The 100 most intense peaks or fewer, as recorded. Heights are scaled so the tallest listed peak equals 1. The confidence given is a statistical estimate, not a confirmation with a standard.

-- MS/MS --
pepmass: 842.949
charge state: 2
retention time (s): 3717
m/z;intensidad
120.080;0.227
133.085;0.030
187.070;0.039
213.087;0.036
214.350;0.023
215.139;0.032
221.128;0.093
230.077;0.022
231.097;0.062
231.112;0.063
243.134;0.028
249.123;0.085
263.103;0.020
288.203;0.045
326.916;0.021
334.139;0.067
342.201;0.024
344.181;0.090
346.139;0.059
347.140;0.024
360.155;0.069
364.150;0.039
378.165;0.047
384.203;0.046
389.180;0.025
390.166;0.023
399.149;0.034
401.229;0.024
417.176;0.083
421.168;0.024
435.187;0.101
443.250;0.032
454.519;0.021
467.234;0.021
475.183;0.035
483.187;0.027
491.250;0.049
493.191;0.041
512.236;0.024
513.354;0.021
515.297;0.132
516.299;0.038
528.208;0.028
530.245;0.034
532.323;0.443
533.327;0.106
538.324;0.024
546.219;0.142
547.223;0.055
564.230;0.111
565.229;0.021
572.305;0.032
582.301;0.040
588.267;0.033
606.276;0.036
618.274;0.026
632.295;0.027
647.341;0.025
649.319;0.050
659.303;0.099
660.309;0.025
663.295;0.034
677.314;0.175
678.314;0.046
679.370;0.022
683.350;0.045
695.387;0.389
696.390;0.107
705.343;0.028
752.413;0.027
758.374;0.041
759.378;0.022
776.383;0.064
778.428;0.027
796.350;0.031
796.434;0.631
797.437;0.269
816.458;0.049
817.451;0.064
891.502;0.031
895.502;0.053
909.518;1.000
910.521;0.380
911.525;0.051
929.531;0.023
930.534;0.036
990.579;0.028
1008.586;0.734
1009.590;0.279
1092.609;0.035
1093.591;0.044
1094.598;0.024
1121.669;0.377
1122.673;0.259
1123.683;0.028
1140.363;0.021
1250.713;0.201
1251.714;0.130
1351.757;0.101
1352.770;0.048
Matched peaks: 288.203 [y2], 532.323 [y4], 695.387 [y5], 796.434 [y6], 909.518 [y7], 1008.586 [y8], 1121.669 [y9], 1250.713 [y10], 1351.757 [y11], 187.070 [b2], 334.139 [b3], 435.187 [b4], 564.230 [b5], 677.314 [b6], 776.383 [b7], 515.297 [y4-NH3], 778.428 [y6-H2O], 891.502 [y7-H2O], 990.579 [y8-H2O], 417.176 [b4-H2O], 546.219 [b5-H2O], 659.303 [b6-H2O], 758.374 [b7-H2O], 649.319 [a6], 213.087 [internal TE-H2O], 215.139 [internal IT], 221.128 [internal FT-CO], 231.097 [internal TE], 231.112 [internal FT-H2O], 243.134 [internal EL], 249.123 [internal FT], 263.103 [internal DF], 342.201 [internal ELV], 344.181 [internal TEL], 346.139 [internal DFT-H2O], 360.155 [internal FTE-H2O], 364.150 [internal DFT], 378.165 [internal FTE], 401.229 [internal PFR], 443.250 [internal TELV], 491.250 [internal FTEL], 493.191 [internal DFTE], 120.080 [Imm-F], 347.140 [internal DFT-H2O isotope], 516.299 [y4-NH3 isotope], 533.327 [y4 isotope], 547.223 [b5-H2O isotope], 565.229 [b5 isotope], 660.309 [b6-H2O isotope], 678.314 [b6 isotope], 696.390 [y5 isotope], 759.378 [b7-H2O isotope], 797.437 [y6 isotope], 910.521 [y7 isotope], 911.525 [y7 2nd isotope], 1009.590 [y8 isotope], 1122.673 [y9 isotope], 1123.683 [y9 2nd isotope], 1251.714 [y10 isotope], 1352.770 [y11 isotope]
Interpretation: ADFTELVITYPFRL - 99%
Modified residues: none | Calculated monoisotopic mass: 1683.8872 Da | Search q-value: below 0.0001 | Measured neutral mass: 1683.883 Da

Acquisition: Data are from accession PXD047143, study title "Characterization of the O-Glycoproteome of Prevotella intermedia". The sample was obtained from Prevotella intermedia ATCC 25611 = DSM 20706. Sample details: strain: ATCC 25611. The digestion used trypsin. Instrument | Orbitrap Fusion Lumos.